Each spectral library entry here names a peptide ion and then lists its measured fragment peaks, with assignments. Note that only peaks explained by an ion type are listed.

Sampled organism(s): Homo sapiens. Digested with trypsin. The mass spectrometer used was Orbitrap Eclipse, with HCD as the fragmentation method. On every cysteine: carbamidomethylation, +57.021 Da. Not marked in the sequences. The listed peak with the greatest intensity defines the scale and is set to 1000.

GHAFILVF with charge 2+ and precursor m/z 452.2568
120.081(1000) [immonium F] 166.086(758) [y1] 266.126(332) [b3] 413.192(333) [b4] 498.285(379) [a5]
526.278(957) [b5] 639.367(440) [b6]
Confidence: high, 99%

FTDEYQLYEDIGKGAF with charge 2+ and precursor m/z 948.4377
120.081(1000) [immonium F] 136.076(420) [immonium Y] 186.125(353) [int(GK)] 221.129(390) [a2] 245.076(265) [int(DE)]
249.123(242) [b2] 364.148(251) [b3] 408.138(406) [int(DEY)] 422.242(254) [y4] 465.198(235) [a4]
479.259(778) [y5] 493.193(450) [b4] 521.225(286) [int(LYED)] 592.345(207) [y6] 707.364(253) [y7]
836.416(263) [y8] 897.401(214) [b7] 999.473(596) [y9] 1112.564(244) [y10] 1223.600(212) [y11-NH3]
Confidence: high, 99%

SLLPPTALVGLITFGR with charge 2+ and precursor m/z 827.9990
120.081(36) [immonium F] 173.128(41) [a2] 201.123(97) [b2] 383.226(31) [int(PTAL)] 579.349(29) [int(PPTALV)]
593.343(25) [y5] 622.872(89) [y12 2+] 662.391(41) [b7-H2O] 671.397(1000) [y13 2+] 763.451(142) [y7]
862.515(118) [y8] 975.606(60) [y9] 1046.640(63) [y10] 1147.682(74) [y11] 1244.732(208) [y12]
1341.778(229) [y13]
Confidence: high, 99%